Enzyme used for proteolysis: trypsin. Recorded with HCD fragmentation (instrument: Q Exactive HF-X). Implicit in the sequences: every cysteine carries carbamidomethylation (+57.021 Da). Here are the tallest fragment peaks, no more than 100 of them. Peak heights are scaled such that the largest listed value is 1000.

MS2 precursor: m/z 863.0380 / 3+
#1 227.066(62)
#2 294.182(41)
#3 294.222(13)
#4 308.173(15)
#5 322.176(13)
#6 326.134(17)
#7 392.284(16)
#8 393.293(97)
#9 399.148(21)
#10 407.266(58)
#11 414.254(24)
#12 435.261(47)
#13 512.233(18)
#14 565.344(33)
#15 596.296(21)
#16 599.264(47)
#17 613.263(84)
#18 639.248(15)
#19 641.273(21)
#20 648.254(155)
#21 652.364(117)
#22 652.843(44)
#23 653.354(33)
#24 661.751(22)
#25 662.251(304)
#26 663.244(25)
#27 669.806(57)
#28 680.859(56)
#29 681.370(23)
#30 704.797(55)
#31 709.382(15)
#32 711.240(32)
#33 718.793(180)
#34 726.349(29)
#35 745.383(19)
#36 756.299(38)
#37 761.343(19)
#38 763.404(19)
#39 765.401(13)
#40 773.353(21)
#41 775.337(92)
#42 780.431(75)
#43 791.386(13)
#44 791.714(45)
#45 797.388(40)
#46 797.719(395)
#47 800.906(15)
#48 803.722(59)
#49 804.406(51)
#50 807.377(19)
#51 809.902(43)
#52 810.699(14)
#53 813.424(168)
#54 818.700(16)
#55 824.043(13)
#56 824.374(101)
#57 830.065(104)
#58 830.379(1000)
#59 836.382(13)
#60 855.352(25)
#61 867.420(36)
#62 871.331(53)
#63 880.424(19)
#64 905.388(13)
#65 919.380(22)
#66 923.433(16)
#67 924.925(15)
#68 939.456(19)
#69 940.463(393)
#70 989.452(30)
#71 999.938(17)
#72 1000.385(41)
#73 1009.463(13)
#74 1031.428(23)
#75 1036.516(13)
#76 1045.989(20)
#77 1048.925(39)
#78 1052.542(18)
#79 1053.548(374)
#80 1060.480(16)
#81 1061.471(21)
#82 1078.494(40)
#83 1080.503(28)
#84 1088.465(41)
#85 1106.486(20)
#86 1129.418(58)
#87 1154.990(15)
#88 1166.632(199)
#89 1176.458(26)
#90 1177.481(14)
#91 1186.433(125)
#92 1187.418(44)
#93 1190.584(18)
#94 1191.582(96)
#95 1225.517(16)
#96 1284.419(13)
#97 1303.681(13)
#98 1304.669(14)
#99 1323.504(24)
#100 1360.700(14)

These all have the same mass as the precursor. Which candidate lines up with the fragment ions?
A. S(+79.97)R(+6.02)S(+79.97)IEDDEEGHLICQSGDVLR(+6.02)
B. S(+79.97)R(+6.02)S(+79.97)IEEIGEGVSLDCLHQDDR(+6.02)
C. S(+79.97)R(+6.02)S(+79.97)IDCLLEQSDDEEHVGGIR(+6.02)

S(+79.97)R(+6.02)S(+79.97)IEDDEEGHLICQSGDVLR(+6.02) (A).

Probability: 99%
Assigned peaks: [(294.222, "y2 +LR(+6.02)"), (393.293, "y3 +V"), (565.344, "y5 +GD"), (652.364, "y6 +S"), (780.431, "y7 +Q"), (940.463, "y8 +C"), (1053.548, "y9 +I"), (1166.632, "y10 +L"), (1303.681, "y11 +H"), (1360.700, "y12 +G"), (680.859, "y12^2"), (745.383, "y13^2 +E"), (809.902, "y14^2 +E"), (867.420, "y15^2 +D"), (924.925, "y16^2 +D"), (989.452, "y17^2 +E"), (1045.989, "y18^2 +I"), (807.377, "y20^3 +R(+6.02)S(+79.97)"), (1284.419, "b10"), (711.240, "b11^2 +H"), (763.404, "y7-NH3"), (923.433, "y8-NH3"), (1036.516, "y9-NH3"), (800.906, "y14-H2O^2"), (1080.503, "y19-H3PO4^2"), (399.148, "b3-H3PO4"), (512.233, "b4-H3PO4"), (641.273, "b5-H3PO4"), (756.299, "b6-H3PO4"), (871.331, "b7-H3PO4"), (1000.385, "b8-H3PO4"), (1129.418, "b9-H3PO4"), (1186.433, "b10-H3PO4"), (1323.504, "b11-H3PO4"), (662.251, "b11-H3PO4^2"), (718.793, "b12-H3PO4^2"), (775.337, "b13-H3PO4^2"), (855.352, "b14-H3PO4^2"), (919.380, "b15-H3PO4^2"), (1048.925, "b18-H3PO4^2"), (1154.990, "b20-H3PO4^2"), (830.379, "p-H3PO4^3"), (308.173, "int(GHL)")]